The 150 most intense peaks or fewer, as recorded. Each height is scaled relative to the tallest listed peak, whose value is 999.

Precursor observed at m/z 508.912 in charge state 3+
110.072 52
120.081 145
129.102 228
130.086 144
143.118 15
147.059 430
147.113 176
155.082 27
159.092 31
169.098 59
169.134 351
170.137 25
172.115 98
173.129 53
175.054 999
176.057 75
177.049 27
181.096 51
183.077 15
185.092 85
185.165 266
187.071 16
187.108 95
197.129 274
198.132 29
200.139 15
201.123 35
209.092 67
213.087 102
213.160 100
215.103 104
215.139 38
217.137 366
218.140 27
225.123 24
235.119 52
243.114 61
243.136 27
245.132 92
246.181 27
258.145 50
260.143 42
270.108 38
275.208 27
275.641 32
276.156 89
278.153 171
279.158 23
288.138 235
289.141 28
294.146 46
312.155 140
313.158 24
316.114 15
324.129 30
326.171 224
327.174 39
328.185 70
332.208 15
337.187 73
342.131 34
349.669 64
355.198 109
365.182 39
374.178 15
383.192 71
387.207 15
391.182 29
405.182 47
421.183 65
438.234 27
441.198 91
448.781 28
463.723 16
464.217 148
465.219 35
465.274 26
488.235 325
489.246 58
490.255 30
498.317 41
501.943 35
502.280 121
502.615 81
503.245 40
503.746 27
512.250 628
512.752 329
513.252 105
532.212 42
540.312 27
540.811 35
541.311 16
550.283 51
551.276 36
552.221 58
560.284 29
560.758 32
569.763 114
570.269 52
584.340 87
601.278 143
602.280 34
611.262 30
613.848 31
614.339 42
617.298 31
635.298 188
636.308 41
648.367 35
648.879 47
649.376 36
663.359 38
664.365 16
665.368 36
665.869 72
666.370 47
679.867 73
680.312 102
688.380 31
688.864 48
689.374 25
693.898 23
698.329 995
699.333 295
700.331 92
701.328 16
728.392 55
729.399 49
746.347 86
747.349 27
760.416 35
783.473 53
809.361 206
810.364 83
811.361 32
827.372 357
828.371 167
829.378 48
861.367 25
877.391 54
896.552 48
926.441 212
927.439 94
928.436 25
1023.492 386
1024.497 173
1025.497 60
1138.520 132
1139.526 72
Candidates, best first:
* [Carbamyl]-MIVDPVEPHGEMK (confidence 99%)
Chemical formula: C65H105N17O21S2
Theoretical neutral mass: 1523.7112 Da
Share of listed intensity explained: 70%
Bond coverage: 11 of 12
From protein: Transcription intermediary factor 1-beta (TRIM28, Q13263)
Location: 378-390
Organism: Homo sapiens
Precursor neutral mass: 1523.714 Da
Residues whose order the peaks leave open: G10-E11
Explained peaks:
immonium H	110.072
y1-H2O+	129.102
y1-NH3+	130.086
a1+	147.059
y1+	147.113
PV-CO internal	169.134
PV-CO internal 13C	170.137
b1+	175.054
b1+ 13C	176.057
DP-CO internal	185.092
IV-CO internal	185.165
GE internal	187.071
VD-CO internal	187.108
PV internal	197.129
PV internal 13C	198.132
DP internal	213.087
IV internal	213.160
VD internal	215.103
PH internal	235.119
a2+	260.143
y2+	278.153
y2+ 13C	279.158
b2+	288.138
b2+ 13C	289.141
VDP internal	312.155
VDP internal 13C	313.158
HGE internal	324.129
PVE internal	326.171
PVE internal 13C	327.174
IVD internal	328.185
y6++	349.669
b3+	387.207
y7-H2O++	405.182
EPHG internal	421.183
DPVE internal	441.198
y8++	463.723
y4+	464.217
y4+ 13C	465.219
y9++	512.250
y9++ 13C	512.752
y9++ 13C2	513.252
PHGEM internal	552.221
PVEPH internal	560.284
y10-H2O++	560.758
y10++	569.763
y10++ 13C	570.269
y5+	601.278
y5+ 13C	602.280
y6-H2O+	680.312
y6+	698.329
y6+ 13C	699.333
y6+ 13C2	700.331
y6+ 13C3	701.328
y7-H2O+	809.361
y7-H2O+ 13C	810.364
y7-H2O+ 13C2	811.361
y7+	827.372
y7+ 13C	828.371
y7+ 13C2	829.378
y8+	926.441
y8+ 13C	927.439
y8+ 13C2	928.436
y9+	1023.492
y9+ 13C	1024.497
y9+ 13C2	1025.497
y10+	1138.520
y10+ 13C	1139.526

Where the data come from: The sample derives from Homo sapiens. The digesting enzyme was trypsin. MS/MS fragmentation: HCD.